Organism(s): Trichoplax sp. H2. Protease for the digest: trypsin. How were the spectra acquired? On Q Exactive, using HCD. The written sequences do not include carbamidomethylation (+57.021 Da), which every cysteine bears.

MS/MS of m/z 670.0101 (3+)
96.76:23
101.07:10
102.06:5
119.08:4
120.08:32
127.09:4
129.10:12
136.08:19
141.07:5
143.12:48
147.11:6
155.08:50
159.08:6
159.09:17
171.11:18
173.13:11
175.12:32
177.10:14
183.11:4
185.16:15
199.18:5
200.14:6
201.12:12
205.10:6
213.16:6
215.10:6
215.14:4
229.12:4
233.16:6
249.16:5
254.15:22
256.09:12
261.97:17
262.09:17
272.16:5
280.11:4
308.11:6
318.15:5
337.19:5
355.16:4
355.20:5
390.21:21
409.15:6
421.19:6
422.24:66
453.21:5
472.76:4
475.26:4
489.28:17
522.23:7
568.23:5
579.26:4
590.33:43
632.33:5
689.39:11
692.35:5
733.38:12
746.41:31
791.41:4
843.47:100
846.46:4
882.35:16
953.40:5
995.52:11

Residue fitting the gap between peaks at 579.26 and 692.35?
Gap 113.09: leucine or isoleucine (L/I), residue mass 113.08.

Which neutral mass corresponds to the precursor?
2007.008 Da, where the mass equals 3 times (m/z − 1.00728).

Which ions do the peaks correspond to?
175.12: y1 +R, 390.21: y3 +SQ, 489.28: y4 +V, 590.33: y5 +T, 689.39: y6 +V, 746.41: y7 +G, 843.47: y8 +P, 422.24: y8²⁺, 472.76: y9²⁺ +T, 171.11: b2 +GI, 272.16: b3 +T, 579.26: b5 +CF, 692.35: b6 +I, 791.41: b7 +V, 254.15: b3-H2O, 143.12: a2, 127.09: internal PG-CO, 141.07: internal AS-H2O, 155.08: internal PG, 159.08: internal AS, 173.13: internal VT-CO, 183.11: internal VT-H2O, 185.16: internal IV-CO, 201.12: internal VT, 213.16: internal IV, 215.10: internal VD, 215.14: internal IT, 262.09: internal TC, 280.11: internal CF-CO, 308.11: internal CF, 355.20: internal TPGV, 409.15: internal TCF, 421.19: internal CFI, 522.23: internal ITCF, 101.07: Imm-Q, 120.08: Imm-F

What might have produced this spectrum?
#1 GITCFIVDASTPGVTVSQR (99%)

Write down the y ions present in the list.
y1, y3, y4, y5, y6, y7, y8 and y9.